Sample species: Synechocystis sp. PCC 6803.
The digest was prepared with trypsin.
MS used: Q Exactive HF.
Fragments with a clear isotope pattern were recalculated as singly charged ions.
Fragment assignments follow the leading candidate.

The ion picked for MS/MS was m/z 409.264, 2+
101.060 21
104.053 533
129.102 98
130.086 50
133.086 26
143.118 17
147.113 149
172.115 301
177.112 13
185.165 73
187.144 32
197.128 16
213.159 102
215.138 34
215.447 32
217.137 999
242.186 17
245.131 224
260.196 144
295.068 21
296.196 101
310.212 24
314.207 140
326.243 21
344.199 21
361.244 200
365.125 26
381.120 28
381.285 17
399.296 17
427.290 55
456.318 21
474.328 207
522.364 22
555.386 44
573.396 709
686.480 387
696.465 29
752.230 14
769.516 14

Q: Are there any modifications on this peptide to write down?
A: The answer is no.

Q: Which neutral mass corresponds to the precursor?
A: The expression (m/z − 1.00728) × 2 evaluates to 816.513 Da.

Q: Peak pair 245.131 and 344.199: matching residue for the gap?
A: The residue mass of valine (V) is 99.068, which matches the gap of 99.068.

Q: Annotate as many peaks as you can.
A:
104.053,imm M
129.102,y(1)-18
130.086,y(1)-17
147.113,y(1)
185.165,internal-LV-28
187.144,internal-LT-28
197.128,internal-LT-18
213.159,internal-LV
215.138,internal-LT
217.137,a(2)
242.186,y(2)-18
245.131,b(2)
260.196,y(2)
296.196,internal-VLT-18
314.207,internal-VLT
326.243,internal-LVL
344.199,b(3)
361.244,y(3)
427.290,internal-LVLT
456.318,y(4)-18
474.328,y(4)
555.386,y(5)-18
573.396,y(5)
686.480,y(6)

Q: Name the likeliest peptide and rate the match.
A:
#1 MLVLTLK (0.99)

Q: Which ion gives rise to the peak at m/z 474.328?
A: The ion observed at m/z 474.328 is y(4). It represents the last 4 residues (LTLK), charge 1+.

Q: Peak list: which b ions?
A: b2 and b3.

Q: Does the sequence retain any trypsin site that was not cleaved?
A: Count: 0.